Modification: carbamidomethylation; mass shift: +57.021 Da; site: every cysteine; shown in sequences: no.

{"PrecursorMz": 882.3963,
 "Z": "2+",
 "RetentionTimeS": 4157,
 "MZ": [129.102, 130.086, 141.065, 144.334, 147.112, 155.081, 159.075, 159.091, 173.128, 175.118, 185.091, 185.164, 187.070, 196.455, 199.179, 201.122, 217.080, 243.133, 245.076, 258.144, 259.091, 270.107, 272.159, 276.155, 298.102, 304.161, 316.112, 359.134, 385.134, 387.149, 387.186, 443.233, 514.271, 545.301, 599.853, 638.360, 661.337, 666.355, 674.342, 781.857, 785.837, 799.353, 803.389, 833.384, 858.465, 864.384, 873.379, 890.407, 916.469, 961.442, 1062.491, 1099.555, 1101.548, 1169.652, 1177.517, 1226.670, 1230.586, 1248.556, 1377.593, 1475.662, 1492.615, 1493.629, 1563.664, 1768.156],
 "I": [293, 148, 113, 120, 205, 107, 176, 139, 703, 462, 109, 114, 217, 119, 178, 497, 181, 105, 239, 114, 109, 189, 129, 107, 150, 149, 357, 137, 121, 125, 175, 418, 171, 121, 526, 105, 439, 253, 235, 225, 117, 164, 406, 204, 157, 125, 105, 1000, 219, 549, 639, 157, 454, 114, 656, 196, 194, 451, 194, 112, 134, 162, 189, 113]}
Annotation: 155.081: int(GP), 173.128: a2, 175.118: y1, 187.070: int(AD), 201.122: b2, 217.080: int(DT), 245.076: int(DE), 272.159: b3, 298.102: int(ADE-H2O), 316.112: int(ADE), 387.149: int(ADEA), 387.186: b4, 443.233: y4, 514.271: y5, 661.337: y6, 833.384: y8, 873.379: precursor-H2O^2, 890.407: y9, 961.442: y10, 1062.491: y11, 1177.517: y12, 1248.556: y13, 1377.593: y14, 1492.615: y15, 1493.629: y15 M+1, 1563.664: y16
Plausible peptides:
- SIADEADTAGGDFAGPNR	firm, 99%
Molecular formula: C72H110N22O30 | Bonds covered: 13 of 17 | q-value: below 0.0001 | Taxon: Sparus aurata | Precursor neutral mass: 1762.778 Da
Probable second peptide in the scan: ASEDEEGQLEEQIER (2+), giving 159.075: b2, 304.161: y2, 545.301: y4, 674.342: y5, 803.389: y6, 916.469: y7, 1101.548: y9, 1230.586: y10

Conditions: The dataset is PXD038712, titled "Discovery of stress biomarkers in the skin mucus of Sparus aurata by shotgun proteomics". The sample was obtained from Sparus aurata. Experimental condition: material: skin mucus; treatment: hypoxia. Proteolysis: trypsin. Spectra from Q Exactive.